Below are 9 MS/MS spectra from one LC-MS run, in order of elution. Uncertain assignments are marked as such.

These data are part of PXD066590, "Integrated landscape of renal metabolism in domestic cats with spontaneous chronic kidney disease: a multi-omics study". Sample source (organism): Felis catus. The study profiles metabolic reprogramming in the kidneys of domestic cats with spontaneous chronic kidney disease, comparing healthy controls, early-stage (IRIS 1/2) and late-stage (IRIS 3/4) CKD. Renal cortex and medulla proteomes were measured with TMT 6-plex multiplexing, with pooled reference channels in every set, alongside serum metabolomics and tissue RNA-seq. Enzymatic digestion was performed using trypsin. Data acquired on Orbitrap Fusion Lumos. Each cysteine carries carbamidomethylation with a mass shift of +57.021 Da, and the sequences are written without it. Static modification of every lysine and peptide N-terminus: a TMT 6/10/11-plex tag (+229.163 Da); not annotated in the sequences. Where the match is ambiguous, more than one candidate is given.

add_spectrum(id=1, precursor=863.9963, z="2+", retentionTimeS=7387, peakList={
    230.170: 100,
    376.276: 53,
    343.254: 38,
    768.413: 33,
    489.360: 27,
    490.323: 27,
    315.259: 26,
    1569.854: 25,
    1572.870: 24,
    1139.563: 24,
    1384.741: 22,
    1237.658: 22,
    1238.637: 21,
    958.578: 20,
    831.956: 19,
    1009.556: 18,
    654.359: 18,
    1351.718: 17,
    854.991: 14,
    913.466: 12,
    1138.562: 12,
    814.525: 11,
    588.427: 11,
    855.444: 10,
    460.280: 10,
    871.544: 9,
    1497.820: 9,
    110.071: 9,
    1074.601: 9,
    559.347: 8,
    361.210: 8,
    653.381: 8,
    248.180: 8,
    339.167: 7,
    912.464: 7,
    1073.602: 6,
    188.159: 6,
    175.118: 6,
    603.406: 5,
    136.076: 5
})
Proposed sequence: IFYDSGPEVIK with an M+1 precursor
Certainty: 0.99
Mods: only the fixed ones | Chemical formula: C76[13C]8H130N14[15N]2O22 | Theoretical neutral mass: 1724.9755 Da | Bond coverage: 9 of 10 | Measured neutral mass: 1725.978 Da (M+1 peak)
What each peak is:
376.276	y1
489.360	y2
588.427	y3
814.525	y5
871.544	y6
958.578	y7
1073.602	y8
343.254	b1
490.323	b2
653.381	b3
768.413	b4
855.444	b5
912.464	b6
1138.562	b8
315.259	a1
136.076	imm. Y
230.170	whole tag
913.466	b6 isotope
1074.601	y8 isotope
1139.563	b8 isotope

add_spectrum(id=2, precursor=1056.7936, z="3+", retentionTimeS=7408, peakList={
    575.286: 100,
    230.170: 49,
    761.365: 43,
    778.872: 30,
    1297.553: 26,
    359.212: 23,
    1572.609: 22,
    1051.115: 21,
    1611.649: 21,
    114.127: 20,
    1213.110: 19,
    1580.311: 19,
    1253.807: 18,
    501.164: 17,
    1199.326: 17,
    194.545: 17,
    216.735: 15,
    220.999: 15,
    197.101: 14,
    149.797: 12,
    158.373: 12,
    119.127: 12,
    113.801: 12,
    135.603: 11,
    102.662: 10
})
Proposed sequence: ETDWPFCSDEDWNYKCPSGCR with an M+1 precursor
Certainty: 0.60
Measured neutral mass: 3167.359 Da (M+1 peak)
What each peak is:
778.872	y10 2+
359.212	b1
575.286	b3
761.365	b4
1611.649	b11
230.170	whole tag

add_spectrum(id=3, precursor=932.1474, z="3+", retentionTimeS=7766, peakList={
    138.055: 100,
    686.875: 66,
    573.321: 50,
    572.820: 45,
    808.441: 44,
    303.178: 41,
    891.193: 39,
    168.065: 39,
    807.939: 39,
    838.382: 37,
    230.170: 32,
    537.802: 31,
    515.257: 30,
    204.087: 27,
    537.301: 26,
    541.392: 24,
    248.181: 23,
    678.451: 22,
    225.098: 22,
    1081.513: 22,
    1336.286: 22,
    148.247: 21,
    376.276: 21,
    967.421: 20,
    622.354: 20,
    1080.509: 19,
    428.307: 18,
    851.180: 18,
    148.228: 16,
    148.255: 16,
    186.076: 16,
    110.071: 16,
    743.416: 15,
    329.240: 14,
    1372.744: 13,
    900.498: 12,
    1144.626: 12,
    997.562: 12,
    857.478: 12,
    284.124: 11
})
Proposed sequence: RDVQTPFAVELEVLEGHEPDAGR with an M+1 precursor
Certainty: 0.99
Mods: only the fixed ones | Chemical formula: C119[13C]4H194N33[15N]O40 | Theoretical neutral mass: 2792.4296 Da | Bond coverage: 11 of 22 | Measured neutral mass: 2793.420 Da (M+1 peak)
What each peak is:
303.178	y3
515.257	y5
838.382	y8
967.421	y9
1080.509	y10
537.301	b7 2+
1144.626	b8
572.820	b8 2+
622.354	b9 2+
1372.744	b10
686.875	b10 2+
743.416	b11 2+
807.939	b12 2+
857.478	b13 2+
284.124	internal-PDA
110.071	imm. H
230.170	whole tag
537.802	b7 2+ isotope
573.321	b8 2+ isotope
808.441	b12 2+ isotope
1081.513	y10 isotope

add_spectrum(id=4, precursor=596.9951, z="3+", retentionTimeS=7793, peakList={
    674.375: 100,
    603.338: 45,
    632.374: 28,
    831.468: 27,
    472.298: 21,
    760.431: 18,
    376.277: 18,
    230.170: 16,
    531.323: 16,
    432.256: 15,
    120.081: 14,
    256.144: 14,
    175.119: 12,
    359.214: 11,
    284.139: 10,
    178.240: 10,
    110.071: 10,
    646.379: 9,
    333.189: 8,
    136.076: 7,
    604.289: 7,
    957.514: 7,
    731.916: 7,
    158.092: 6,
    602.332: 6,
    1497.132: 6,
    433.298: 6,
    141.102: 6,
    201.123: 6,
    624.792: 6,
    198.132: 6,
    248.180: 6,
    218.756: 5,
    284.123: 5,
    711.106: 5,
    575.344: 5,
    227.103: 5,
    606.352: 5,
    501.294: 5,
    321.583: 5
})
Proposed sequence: EIMAPWAQTVVTGR with an M+1 precursor
Certainty: 0.99
Mods: only the fixed ones | Chemical formula: C77[13C]4H131N20[15N]O22S | Theoretical neutral mass: 1786.9603 Da | Bond coverage: 11 of 13 | Measured neutral mass: 1787.963 Da (M+1 peak)
What each peak is:
175.119	y1
333.189	y3
432.256	y4
531.323	y5
632.374	y6
760.431	y7
831.468	y8
359.214	b1
472.298	b2
603.338	b3
674.375	b4
957.514	b6
158.092	y1-NH3
575.344	a3
646.379	a4
201.123	internal-TV
256.144	internal-PW-CO
284.139	internal-PW
230.170	whole tag

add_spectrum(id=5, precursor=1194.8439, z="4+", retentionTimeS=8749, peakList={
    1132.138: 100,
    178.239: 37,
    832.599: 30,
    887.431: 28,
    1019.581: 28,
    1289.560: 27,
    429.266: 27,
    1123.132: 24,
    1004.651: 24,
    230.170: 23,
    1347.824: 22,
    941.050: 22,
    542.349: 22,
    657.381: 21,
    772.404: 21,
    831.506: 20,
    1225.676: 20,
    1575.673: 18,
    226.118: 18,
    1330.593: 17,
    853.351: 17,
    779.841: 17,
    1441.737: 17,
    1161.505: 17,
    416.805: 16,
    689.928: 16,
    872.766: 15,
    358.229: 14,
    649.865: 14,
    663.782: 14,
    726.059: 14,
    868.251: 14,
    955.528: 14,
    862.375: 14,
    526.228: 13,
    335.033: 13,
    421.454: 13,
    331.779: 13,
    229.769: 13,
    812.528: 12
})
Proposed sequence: QAIDDDCNQTGQM[Oxidation]TAGFLDWPQGTFASQVTLEGDKVK with an M+1 precursor
Certainty: 0.90
Mods: oxidation on M13 | Chemical formula: C198[13C]12H327N50[15N]3O69S2 | Theoretical neutral mass: 4774.3463 Da | Bond coverage: 13 of 36 | Measured neutral mass: 4775.346 Da (M+1 peak)
What each peak is:
832.599	y3
416.805	y3 2+
1004.651	y5
1347.824	y8
1019.581	y15 2+
1132.138	y17 2+
358.229	b1
429.266	b2
542.349	b3
657.381	b4
772.404	b5
887.431	b6
1161.505	b8
1289.560	b9
1123.132	y17-H2O 2+
226.118	internal-PQ
230.170	whole tag

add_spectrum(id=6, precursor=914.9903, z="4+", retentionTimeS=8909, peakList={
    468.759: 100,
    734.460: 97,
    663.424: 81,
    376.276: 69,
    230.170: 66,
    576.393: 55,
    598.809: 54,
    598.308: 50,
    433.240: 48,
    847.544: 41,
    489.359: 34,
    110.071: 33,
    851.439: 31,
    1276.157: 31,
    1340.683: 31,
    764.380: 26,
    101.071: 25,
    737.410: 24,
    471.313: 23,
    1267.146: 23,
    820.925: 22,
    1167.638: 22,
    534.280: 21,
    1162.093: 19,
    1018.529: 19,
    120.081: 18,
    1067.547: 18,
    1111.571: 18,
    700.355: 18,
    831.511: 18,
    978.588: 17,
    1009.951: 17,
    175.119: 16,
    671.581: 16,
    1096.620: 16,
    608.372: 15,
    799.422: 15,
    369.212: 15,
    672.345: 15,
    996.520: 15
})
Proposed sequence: QLHEQAMQFGQLLTHLDTTQQMIASSLK with an M+1 precursor
Certainty: 0.98
Mods: only the fixed ones | Chemical formula: C154[13C]8H265N41[15N]2O48S2 | Theoretical neutral mass: 3654.9268 Da | Bond coverage: 18 of 27 | Measured neutral mass: 3655.932 Da (M+1 peak)
What each peak is:
376.276	y1
489.359	y2
576.393	y3
663.424	y4
734.460	y5
847.544	y6
978.588	y7
471.313	b2
608.372	b3
737.410	b4
369.212	b4 2+
433.240	b5 2+
468.759	b6 2+
1067.547	b7
534.280	b7 2+
598.308	b8 2+
700.355	b10 2+
764.380	b11 2+
820.925	b12 2+
996.520	b15 2+
1267.146	b20-NH3 2+
101.071	imm. Q
110.071	imm. H
120.081	imm. F
230.170	whole tag
598.809	b8 2+ isotope

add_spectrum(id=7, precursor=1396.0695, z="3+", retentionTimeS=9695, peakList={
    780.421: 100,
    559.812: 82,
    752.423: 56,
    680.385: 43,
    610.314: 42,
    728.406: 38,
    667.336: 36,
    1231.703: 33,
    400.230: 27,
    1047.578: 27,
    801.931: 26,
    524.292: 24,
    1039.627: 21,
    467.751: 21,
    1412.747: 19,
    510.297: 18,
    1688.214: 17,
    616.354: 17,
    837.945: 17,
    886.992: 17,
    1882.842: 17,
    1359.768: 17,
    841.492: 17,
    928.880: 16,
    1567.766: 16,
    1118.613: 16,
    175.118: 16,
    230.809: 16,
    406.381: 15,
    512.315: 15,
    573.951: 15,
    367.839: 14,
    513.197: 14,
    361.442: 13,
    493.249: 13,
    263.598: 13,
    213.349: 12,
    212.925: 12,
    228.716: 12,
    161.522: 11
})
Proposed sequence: QHDGLPGLAIQWGAVGDVGIVLESMGSNDVVIGGTLPQR with an M+1 precursor
Certainty: 0.90
Mods: only the fixed ones | Chemical formula: C181[13C]4H299N50[15N]O57S | Theoretical neutral mass: 4184.1891 Da | Bond coverage: 16 of 38 | Measured neutral mass: 4185.187 Da (M+1 peak)
What each peak is:
175.118	y1
400.230	y3
728.406	y7
841.492	y8
1039.627	y10
1412.747	y14
610.314	b3
667.336	b4
780.421	b5
467.751	b7 2+
1047.578	b8
524.292	b8 2+
1118.613	b9
559.812	b9 2+
1231.703	b10
616.354	b10 2+
1359.768	b11
680.385	b11 2+
801.931	b13 2+
886.992	b15 2+
752.423	a5

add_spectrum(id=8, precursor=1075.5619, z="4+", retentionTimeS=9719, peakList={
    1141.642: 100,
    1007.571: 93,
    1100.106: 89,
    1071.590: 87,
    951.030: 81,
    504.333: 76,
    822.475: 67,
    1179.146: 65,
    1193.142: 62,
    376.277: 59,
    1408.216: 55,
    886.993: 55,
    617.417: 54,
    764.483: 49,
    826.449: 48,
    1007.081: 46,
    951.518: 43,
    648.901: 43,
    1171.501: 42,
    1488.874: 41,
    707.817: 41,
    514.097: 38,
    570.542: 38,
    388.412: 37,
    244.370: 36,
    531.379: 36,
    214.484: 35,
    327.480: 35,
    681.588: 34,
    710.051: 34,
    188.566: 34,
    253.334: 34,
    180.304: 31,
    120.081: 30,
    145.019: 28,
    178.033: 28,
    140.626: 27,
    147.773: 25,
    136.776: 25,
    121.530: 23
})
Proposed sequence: VAPDVDLKAFEEQLQGWCQ[Deamidated]AAGEGVTFEFIQK
Certainty: 0.50
Lower-ranked matches: VAPDVDLKAFEEQLQGWCQAAGEGVTFEFIQK with an M+1 precursor 0.40
The extra dalton could be deamidation or an isotope peak.
Measured neutral mass: 4298.218 Da
What each peak is (first sequence):
376.277	y1
504.333	y2
617.417	y3
764.483	y4
1141.642	y7
826.449	b6
648.901	b8 2+
822.475	b11 2+
886.993	b12 2+
951.030	b13 2+
1007.571	b14 2+
1071.590	b15 2+
1100.106	b16 2+
1193.142	b17 2+
120.081	imm. F

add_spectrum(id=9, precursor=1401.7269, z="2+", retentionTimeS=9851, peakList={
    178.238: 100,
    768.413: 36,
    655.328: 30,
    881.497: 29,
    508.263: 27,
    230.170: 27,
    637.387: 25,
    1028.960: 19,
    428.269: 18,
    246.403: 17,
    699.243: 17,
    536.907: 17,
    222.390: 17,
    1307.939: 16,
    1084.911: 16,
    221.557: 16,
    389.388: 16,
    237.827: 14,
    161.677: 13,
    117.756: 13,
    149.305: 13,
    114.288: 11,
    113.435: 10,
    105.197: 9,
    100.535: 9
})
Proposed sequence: YDFLIIEDDPYYFLQFNK with an M+1 precursor
Certainty: 0.85
Mods: only the fixed ones | Chemical formula: C131[13C]8H195N23[15N]2O36 | Theoretical neutral mass: 2800.4406 Da | Bond coverage: 5 of 17 | Measured neutral mass: 2801.439 Da (M+1 peak)
What each peak is:
637.387	y3
508.263	b2
655.328	b3
768.413	b4
881.497	b5
230.170	whole tag